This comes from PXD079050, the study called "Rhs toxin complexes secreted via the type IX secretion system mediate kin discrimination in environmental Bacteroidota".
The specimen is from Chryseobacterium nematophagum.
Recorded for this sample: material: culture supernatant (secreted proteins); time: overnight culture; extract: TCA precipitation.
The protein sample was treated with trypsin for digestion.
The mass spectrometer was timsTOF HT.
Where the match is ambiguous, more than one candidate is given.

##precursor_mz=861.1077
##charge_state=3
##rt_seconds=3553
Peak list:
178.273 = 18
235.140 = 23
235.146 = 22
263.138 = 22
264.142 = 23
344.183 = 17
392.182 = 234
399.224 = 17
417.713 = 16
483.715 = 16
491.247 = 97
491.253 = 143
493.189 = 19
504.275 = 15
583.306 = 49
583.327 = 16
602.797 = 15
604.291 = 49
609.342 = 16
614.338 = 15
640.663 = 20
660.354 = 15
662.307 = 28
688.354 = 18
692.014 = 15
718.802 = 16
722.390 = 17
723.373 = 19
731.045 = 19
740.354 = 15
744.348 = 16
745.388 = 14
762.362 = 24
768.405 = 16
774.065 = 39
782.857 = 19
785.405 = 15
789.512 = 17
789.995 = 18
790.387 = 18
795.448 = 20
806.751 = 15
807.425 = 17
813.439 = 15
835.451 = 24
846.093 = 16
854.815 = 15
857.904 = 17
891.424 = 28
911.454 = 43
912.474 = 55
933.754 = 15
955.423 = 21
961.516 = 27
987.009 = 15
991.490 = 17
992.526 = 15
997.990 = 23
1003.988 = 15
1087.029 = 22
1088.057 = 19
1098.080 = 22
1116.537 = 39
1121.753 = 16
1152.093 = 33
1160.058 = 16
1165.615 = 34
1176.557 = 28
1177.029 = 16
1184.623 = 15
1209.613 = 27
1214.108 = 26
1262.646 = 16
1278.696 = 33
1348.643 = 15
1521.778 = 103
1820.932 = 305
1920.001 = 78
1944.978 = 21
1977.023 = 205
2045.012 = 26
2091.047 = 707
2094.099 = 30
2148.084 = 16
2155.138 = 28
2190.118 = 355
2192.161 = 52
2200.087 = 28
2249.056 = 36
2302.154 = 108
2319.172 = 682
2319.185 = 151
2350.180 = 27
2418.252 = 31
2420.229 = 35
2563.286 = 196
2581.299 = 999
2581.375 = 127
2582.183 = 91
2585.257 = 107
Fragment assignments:
| m/z | ion |
|---|---|
| 504.275 | y4 |
| 835.451 | y7 |
| 1165.615 | y10 |
| 583.306 | y10²⁺ |
| 1278.696 | y11 |
| 1521.778 | y13 |
| 1820.932 | y16 |
| 1920.001 | y17 |
| 1977.023 | y18 |
| 2091.047 | y19 |
| 2190.118 | y20 |
| 2319.172 | y21 |
| 2418.252 | y22 |
| 1209.613 | y22²⁺ |
| 806.751 | y22³⁺ |
| 263.138 | b2 |
| 392.182 | b3 |
| 491.247 | b4 |
| 662.307 | b6 |
| 1003.988 | b18²⁺ |
| 2302.154 | y21-NH3 |
| 744.348 | b7-NH3 |
| 235.146 | a2 |
| 2581.299 | precursor |
| 399.224 | int(VGEI) |
Sequences that fit:
1. YVEVNGVGEINEISDKLFAEVEK (99%)
Formula: C115H181N27O40; Monoisotopic mass: 2580.2959 Da; Mass error: +2.1 ppm; Backbone bonds with an ion: 13 of 22; From protein: Adenylate kinase (adk, A0A3M7L7U9); Residues: 168-190; Precursor neutral mass: 2580.301 Da; Residues the ladder does not order: G8-I10, N11-E12, S14-K16, L17-F18, E20-K23